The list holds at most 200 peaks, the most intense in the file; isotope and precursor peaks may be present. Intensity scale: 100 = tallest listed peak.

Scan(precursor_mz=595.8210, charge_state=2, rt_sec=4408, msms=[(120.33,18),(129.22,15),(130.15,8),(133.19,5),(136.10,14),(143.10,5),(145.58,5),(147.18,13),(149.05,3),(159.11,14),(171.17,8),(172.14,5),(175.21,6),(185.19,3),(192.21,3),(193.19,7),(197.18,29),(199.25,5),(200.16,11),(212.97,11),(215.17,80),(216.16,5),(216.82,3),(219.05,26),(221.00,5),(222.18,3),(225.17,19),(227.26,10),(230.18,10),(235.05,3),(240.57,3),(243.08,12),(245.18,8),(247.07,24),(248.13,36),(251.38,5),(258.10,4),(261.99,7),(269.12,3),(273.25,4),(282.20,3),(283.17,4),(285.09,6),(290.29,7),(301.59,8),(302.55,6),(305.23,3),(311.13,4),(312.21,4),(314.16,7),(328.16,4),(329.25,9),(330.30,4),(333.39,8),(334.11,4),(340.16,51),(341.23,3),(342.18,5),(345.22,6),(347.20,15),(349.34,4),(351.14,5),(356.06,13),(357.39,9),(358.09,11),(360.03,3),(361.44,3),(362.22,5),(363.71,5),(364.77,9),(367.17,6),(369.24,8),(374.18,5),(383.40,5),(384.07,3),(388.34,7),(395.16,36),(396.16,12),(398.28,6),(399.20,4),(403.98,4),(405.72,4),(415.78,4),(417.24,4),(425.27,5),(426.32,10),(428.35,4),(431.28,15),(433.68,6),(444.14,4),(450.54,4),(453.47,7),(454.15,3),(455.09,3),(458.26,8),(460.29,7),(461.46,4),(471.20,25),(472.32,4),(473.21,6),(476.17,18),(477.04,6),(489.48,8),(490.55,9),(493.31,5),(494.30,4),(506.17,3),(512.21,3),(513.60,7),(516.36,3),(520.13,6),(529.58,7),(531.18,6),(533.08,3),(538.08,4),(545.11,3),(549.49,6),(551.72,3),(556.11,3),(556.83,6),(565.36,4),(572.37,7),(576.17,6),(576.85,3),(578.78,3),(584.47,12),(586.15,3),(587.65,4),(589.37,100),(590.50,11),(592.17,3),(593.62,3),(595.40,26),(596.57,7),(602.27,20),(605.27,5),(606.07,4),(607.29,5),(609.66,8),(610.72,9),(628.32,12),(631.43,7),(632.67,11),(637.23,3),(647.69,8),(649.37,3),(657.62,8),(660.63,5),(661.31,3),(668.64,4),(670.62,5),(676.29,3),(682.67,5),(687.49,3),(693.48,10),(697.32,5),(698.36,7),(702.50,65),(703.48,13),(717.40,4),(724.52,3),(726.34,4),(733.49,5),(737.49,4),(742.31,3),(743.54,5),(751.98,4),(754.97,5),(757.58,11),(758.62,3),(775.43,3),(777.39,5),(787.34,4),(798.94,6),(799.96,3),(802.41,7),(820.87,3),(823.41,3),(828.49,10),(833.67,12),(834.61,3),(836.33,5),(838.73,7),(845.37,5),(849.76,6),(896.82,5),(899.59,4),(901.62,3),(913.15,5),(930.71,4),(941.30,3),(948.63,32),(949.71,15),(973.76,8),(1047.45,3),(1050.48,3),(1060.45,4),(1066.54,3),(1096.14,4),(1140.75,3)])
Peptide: EIDMLLEVTK
Reliability: confident, 99%
Chemical formula: C52H91N11O18S
Error: +0.9 ppm
Share of listed intensity explained: 34%
From protein: NADH-quinone oxidoreductase subunit F (nuoF, A0AAX3WMA2)
Interpreted peaks:
mz,ion
589.37,y5
215.17,a2
702.50,y6
340.16,b3-H2O
248.13,y2
948.63,y8
471.20,b4-H2O
602.27,b5
225.17,b2-H2O
476.17,y4
347.20,y3
949.71,y8 13C
147.18,y1
703.48,y6 13C
243.08,b2
358.09,b3
590.50,y5 13C
230.18,y2-H2O
329.25,y3-H2O
458.26,y4-H2O
477.04,y4 13C
697.32,b6-H2O
472.32,b4-H2O 13C

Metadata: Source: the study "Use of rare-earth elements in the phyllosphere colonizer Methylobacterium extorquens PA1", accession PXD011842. Origin (species): Methylorubrum extorquens PA1. Conditions of this sample: strain: PA1; material: bacterial cells. Protease for the digest: trypsin. Precursors were fragmented using HCD; instrument: Orbitrap Fusion. Expect fragment mass errors of up to 0.5 m/z.